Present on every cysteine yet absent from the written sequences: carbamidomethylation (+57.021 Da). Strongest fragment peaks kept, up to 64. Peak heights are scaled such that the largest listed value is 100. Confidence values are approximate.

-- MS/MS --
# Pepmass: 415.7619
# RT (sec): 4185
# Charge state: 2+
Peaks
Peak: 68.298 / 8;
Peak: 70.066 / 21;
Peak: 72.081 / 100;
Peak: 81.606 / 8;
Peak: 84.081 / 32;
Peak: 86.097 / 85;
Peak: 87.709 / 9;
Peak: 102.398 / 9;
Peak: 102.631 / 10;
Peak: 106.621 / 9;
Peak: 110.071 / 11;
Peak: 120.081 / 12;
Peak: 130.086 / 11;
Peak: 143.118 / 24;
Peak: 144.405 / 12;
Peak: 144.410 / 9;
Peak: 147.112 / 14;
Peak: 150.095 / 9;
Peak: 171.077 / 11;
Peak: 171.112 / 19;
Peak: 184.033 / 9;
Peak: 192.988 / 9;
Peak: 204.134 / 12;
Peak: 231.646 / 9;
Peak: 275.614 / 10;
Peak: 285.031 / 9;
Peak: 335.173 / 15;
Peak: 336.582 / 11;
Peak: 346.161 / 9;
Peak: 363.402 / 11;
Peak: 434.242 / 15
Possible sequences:
- VALLVMGK - 99%
Precursor mass error: -0.4 ppm | Source protein: Hexose-6-phosphate dehydrogenase/glucose 1-dehydrogenase (H6PD, A0A671WC99)
Assigned peaks: 72.081 = imm V; 86.097 = imm L/I; 84.081 = imm K-NH3; 143.118 = a2; 171.112 = b2; 335.173 = y3; 434.242 = y4; 147.112 = y1; 204.134 = y2; 130.086 = y1-NH3

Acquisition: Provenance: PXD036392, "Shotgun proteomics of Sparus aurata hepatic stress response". This one is from Sparus aurata. Recorded for this sample: material: liver; trial: overcrowding; time: 54 days. Proteolysis: trypsin. Acquired on Q Exactive.